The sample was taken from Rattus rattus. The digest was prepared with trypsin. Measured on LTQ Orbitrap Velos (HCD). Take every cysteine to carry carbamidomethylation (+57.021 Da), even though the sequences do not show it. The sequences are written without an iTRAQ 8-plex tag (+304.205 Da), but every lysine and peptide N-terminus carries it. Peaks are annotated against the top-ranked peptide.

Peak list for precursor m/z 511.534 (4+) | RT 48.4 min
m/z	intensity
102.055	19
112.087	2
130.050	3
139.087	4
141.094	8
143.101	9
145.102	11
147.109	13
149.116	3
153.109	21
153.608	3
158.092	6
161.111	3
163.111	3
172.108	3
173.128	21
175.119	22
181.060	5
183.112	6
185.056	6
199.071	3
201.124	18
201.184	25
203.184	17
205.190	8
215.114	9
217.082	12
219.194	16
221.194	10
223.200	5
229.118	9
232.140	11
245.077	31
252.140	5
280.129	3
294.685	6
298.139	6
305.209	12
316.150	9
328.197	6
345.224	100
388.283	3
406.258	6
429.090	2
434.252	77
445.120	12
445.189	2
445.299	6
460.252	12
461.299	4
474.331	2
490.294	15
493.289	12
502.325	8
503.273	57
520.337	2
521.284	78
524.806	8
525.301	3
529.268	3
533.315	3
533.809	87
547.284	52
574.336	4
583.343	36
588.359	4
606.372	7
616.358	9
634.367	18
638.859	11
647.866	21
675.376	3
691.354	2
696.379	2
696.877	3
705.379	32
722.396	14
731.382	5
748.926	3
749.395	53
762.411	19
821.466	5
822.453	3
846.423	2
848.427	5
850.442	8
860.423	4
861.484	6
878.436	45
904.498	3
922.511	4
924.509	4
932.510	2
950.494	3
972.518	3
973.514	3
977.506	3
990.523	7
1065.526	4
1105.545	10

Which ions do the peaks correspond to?
E immonium = 102.06, R-NH3 immonium = 112.09, y_1-NH3 = 158.09, int SL-CO = 173.13, y_1 = 175.12, int SL-H2O = 183.11, int SL = 201.12, y_2-NH3 = 215.11, int DE-CO = 217.08, int LD = 229.12, y_2 = 232.14, int DE = 245.08, int SLD-H2O = 298.14, tag ion = 305.21, int SLD = 316.15, y_3-NH3 = 328.20, y_3 = 345.22, a_1 = 406.26, b_1 = 434.25, int SLDE = 445.19, y_4 = 460.25, y_6 2+ = 490.29, a_2 = 493.29, int SK-H2O = 502.33, b_2-H2O = 503.27, int SK = 520.34, b_2 = 521.28, y_7-H2O 2+ = 524.81, y_7-NH3 2+ = 525.30, y_5-H2O = 529.27, y_7 2+ = 533.81, y_5 = 547.28, y_8-H2O 2+ = 574.34, y_8 2+ = 583.34, a_3 = 606.37, b_3-H2O = 616.36, b_3 = 634.37, y_9-H2O 2+ = 638.86, y_9 2+ = 647.87, y_10-H2O 2+ = 696.38, y_10-H2O 2+ 13C = 696.88, y_10 2+ = 705.38, int SKSD = 722.40, b_4-H2O = 731.38, b_8 2+ = 748.93, b_4 = 749.40, a_5 = 850.44, b_5-H2O = 860.42, b_5 = 878.44, b_6 = 977.51

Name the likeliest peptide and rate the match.
ESLDEVSKSDLGR, probability 0.99

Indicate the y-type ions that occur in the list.
y1, y2, y3, y4, y5, y6, y7, y8, y9 and y10.

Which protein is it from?
Mitochondrial import inner membrane translocase subunit TIM44 (Timm44, O35094, Rattus norvegicus), residues 132 to 144.